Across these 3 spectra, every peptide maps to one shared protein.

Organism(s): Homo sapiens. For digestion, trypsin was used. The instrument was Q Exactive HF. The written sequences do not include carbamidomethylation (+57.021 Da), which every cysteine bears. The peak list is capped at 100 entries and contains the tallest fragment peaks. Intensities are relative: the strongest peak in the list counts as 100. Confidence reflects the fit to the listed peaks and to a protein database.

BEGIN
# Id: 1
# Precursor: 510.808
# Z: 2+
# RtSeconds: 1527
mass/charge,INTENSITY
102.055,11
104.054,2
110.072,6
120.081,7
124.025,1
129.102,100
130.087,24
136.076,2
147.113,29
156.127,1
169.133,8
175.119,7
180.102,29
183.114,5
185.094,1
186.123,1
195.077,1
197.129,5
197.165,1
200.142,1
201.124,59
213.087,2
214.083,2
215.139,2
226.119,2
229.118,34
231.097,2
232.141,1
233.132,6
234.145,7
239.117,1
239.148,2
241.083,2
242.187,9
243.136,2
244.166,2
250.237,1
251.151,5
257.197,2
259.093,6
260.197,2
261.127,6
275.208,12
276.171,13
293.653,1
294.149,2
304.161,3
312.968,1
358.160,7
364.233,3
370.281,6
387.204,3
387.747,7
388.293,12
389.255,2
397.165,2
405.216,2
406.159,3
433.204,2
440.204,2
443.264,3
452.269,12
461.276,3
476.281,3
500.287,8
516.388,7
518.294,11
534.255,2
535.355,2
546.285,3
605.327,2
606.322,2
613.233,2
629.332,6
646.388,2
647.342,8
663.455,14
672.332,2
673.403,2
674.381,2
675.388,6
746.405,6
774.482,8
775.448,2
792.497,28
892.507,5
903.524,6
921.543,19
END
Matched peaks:
ion	m/z
y1	147.113
y2	275.208
y3	388.293
y4	516.388
y5	663.455
y6	792.497
y7	921.543
y7^2	461.276
b2	229.118
b3	358.160
b6	746.405
y1-H2O	129.102
y1-NH3	130.087
y2-H2O	257.197
y3-H2O	370.281
y6-H2O	774.482
y6-H2O^2	387.747
y7-H2O	903.524
y7-H2O^2	452.269
a2	201.124
internal EE-CO	231.097
internal EE-H2O	241.083
internal KL	242.187
internal EE	259.093
internal FK	276.171
internal EFK-H2O	387.204
internal FKL	389.255
internal EFK	405.216
internal EEF	406.159
internal EFKL	518.294
internal EEFK	534.255
imm E	102.055
imm F	120.081
Likeliest peptide: VEEFKLKK (confident)

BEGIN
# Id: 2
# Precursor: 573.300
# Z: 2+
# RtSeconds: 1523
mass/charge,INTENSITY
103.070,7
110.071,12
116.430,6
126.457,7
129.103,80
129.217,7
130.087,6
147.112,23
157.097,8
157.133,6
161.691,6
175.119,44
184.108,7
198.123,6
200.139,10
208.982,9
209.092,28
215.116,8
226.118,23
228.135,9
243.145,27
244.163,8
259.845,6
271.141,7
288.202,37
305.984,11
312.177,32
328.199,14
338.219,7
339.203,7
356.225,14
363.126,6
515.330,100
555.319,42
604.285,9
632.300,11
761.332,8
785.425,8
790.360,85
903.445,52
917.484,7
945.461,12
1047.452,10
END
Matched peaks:
ion	m/z
y1	175.119
y2	312.177
y4	604.285
y5	790.360
y6	903.445
b2	243.145
b3	356.225
b2-NH3	226.118
b3-H2O	338.219
b3-NH3	339.203
imm H	110.071
Likeliest peptide: NKIWYEHR (probable)

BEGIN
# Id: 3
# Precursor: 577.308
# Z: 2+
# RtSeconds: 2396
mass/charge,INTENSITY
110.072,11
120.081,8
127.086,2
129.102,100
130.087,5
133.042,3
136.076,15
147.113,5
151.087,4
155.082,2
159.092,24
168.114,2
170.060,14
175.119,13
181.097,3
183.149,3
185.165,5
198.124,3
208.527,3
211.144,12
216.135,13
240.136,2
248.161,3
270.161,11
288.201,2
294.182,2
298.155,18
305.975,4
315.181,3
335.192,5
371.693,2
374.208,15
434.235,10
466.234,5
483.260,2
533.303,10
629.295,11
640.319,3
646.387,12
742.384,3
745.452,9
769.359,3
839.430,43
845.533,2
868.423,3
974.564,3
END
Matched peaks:
ion	m/z
y1	147.113
y2	248.161
y3	335.192
y4	466.234
y5	629.295
y6	742.384
y6^2	371.693
y7	839.430
b2	315.181
y1-H2O	129.102
y1-NH3	130.087
b2-NH3	298.155
internal PLY	374.208
imm Y	136.076
imm W	159.092
Likeliest peptide: KWPLYMSTK (confident)

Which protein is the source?
Isocitrate dehydrogenase [NADP], mitochondrial (IDH2, P48735).

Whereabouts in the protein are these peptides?
VEEFKLKK (123-130), KWPLYMSTK (243-251), NKIWYEHR (281-288).

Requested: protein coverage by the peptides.
They cover 6% of the protein, 25 of its 452 residues.